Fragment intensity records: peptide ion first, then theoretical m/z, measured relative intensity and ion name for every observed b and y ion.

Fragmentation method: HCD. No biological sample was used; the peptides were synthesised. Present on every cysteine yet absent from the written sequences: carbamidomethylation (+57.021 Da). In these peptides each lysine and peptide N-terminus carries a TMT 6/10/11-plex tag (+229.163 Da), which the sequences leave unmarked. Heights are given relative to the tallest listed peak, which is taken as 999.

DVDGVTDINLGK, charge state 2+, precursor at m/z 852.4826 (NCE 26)
345.197 220 b1
376.276 120 y1
433.297 260 y2
444.266 170 b2
546.381 130 y3
559.292 999 b3
616.314 90 b4
660.424 210 y4
715.382 260 b5
773.508 509 y5
816.430 110 b6
888.535 130 y6
931.457 539 b7
989.583 270 y7
1044.541 120 b8
1088.651 40 y8
1145.673 689 y9
1158.584 110 b9
1260.700 160 y10
1271.668 130 b10
1328.690 60 b11
1359.768 100 y11

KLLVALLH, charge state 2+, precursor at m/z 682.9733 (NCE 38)
156.077 999 y1
269.161 150 y2
382.245 10 y3
453.282 20 y4
456.836 320 b4++
492.355 729 b5++
548.897 350 b6++
587.428 100 b1
605.439 70 b7++
700.512 70 b2
813.596 130 b3
912.665 140 b4
983.702 220 b5
1096.786 130 b6
1209.870 40 b7

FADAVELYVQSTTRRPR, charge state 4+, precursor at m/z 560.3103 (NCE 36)
175.119 80 y1
272.172 50 y2
367.548 20 y9+++
377.239 40 b1
421.902 60 y10+++
428.273 20 y3
437.254 60 y7++
448.276 50 b2
459.597 50 y11+++
501.284 160 y8++
502.611 20 y12+++
550.818 300 y9++
563.303 639 b3
632.349 549 y10++
634.340 999 b4
688.891 360 y11++
733.408 400 b5
753.413 500 y12++
786.469 10 y6
802.947 30 y13++
862.451 400 b6
975.535 80 b7
1138.598 20 b8

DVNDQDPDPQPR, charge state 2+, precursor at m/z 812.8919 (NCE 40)
175.119 30 y1
272.172 90 y2
345.197 150 b1
444.266 70 b2
497.283 999 y4
558.308 80 b3
673.335 220 b4
709.363 110 y6
801.394 20 b5
916.421 100 b6
952.448 10 y8
1128.501 30 b8

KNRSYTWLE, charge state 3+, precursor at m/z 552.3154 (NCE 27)
148.060 293 y1
261.145 202 y2
294.218 10 b1++
429.290 10 b3++
447.224 10 y3
472.806 20 b4++
554.337 50 b5++
604.861 323 b6++
697.901 999 b7++
754.443 393 b8++

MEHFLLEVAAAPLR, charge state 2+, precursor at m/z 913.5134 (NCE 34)
175.119 509 y1
361.211 599 b1
385.256 160 y3
456.293 150 y4
490.253 999 b2
565.299 659 b7++
598.367 150 y6
614.833 290 b8++
627.312 679 b3
650.352 390 b9++
668.890 180 y12++
685.871 100 b10++
697.436 529 y7
774.381 709 b4
826.478 380 y8
887.465 430 b5
939.562 579 y9
1000.549 280 b6
1052.646 679 y10
1129.591 519 b7
1199.715 809 y11
1228.660 120 b8
1299.697 130 b9
1336.774 769 y12
1370.734 290 b10
1465.816 360 y13

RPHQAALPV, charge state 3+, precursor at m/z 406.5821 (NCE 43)
215.139 569 y2
310.695 330 b3++
374.724 999 b4++
386.271 60 b1
410.243 909 b5++
445.762 340 b6++
483.324 10 b2
502.304 10 b7++
620.383 50 b3
748.442 20 b4
819.479 30 b5
890.516 20 b6

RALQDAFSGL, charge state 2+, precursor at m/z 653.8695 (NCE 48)
132.102 150 y1
189.123 120 y2
276.155 20 y3
386.271 70 b1
407.243 999 b5++
442.761 80 b6++
457.308 20 b2
516.295 10 b7++
570.393 60 b3
698.451 80 b4
813.478 240 b5
884.515 30 b6

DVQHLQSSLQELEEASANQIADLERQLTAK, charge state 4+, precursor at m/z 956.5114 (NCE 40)
345.197 160 b1
355.195 879 b4++
376.276 340 y1
411.737 310 b5++
444.266 200 b2
447.313 140 y2
473.306 130 y6++
475.766 669 b6++
519.282 260 b7++
548.361 150 y3
562.799 180 b8++
572.324 999 b3
594.369 380 y8++
619.341 120 b9++
651.883 50 y9++
661.445 60 y4
683.370 300 b10++
687.401 60 y10++
709.383 679 b4
739.396 80 y18+++
743.943 100 y11++
747.891 310 b11++
789.503 100 y5
804.433 50 b12++
807.972 60 y12++
822.467 380 b5
864.994 110 y13++
868.954 30 b13++
900.512 150 y14++
933.476 40 b14++
944.029 260 y15++
950.526 160 b6
979.547 250 y16++
1037.558 80 b7
1044.068 200 y17++
1074.647 40 y7
1108.590 240 y18++
1124.590 40 b8
1165.132 110 y19++
1187.731 140 y8
1229.653 80 y20++
1237.674 70 b9
1293.682 50 y21++
1365.732 40 b10
1373.795 110 y10

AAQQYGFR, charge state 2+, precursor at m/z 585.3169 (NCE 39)
175.119 999 y1
301.207 440 b1
322.187 50 y2
372.244 539 b2
379.209 100 y3
500.303 619 b3
542.272 120 y4
628.362 390 b4
670.331 60 y5
791.425 70 b5
848.446 80 b6
869.426 90 y7